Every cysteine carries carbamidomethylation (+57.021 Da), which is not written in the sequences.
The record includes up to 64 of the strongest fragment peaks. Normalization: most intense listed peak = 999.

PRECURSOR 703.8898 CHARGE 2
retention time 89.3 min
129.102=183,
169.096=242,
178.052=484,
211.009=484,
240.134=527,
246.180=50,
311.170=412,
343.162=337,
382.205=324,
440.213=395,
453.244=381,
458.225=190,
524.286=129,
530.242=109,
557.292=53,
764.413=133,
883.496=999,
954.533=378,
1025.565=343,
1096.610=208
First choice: PAAAAAAPVVVAAGDR (probable)
Modifications: none; Molecular formula: C61H103N19O19; Theoretical neutral mass: 1405.7678 Da; Bond coverage: 6 of 15; Taxon: Pseudomonas putida; Neutral mass: 1405.765 Da; Residues whose order the peaks leave open: P1-A2, P8-R16
Interpreted peaks: 883.496 -> y9+, 240.134 -> b3+, 311.170 -> b4+, 453.244 -> b6+, 954.533 -> y10+, 1025.565 -> y11+, 382.205 -> b5+, 169.096 -> b2+, 1096.610 -> y12+, 524.286 -> b7+

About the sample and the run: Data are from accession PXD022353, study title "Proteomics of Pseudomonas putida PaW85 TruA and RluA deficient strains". The sample was obtained from Pseudomonas putida KT2440. Sample conditions: strain: PaW85 (KT2440 isogenic); material: whole cells; genotype: rluA deletion; medium: M9 glucose + casamino acids; time: mid-log phase. Protease used: trypsin. MS instrument: LTQ Orbitrap XL.